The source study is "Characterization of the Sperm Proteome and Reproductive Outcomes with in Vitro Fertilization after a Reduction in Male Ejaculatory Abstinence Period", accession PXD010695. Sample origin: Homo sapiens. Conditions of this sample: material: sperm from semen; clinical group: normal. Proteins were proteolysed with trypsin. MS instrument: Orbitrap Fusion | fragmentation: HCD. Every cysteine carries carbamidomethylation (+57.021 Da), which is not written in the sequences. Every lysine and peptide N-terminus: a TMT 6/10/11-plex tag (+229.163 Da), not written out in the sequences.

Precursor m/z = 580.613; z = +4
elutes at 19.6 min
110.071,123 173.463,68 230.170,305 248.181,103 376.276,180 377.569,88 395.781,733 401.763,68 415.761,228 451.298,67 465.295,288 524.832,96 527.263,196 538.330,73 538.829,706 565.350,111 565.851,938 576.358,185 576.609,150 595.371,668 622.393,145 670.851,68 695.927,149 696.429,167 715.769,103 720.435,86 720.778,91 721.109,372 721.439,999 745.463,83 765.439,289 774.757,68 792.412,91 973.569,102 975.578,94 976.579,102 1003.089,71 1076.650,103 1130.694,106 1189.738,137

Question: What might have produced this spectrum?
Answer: NKEVFIPQDGKK
P(correct): 0.99

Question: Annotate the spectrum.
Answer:
376.276 y1
395.781 y3 2+
1130.694 y6
565.851 y6 2+
377.569 y6 3+
622.393 y7 2+
695.927 y8 2+
745.463 y9 2+
415.761 b3 2+
465.295 b4 2+
1076.650 b5
538.829 b5 2+
1189.738 b6
595.371 b6 2+
765.439 b9 2+
576.358 parent-NH3 4+
230.170 intact tag
576.609 parent-NH3 4+ 13C
696.429 y8 2+ 13C

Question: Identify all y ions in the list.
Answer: y1, y3, y6, y7, y8 and y9.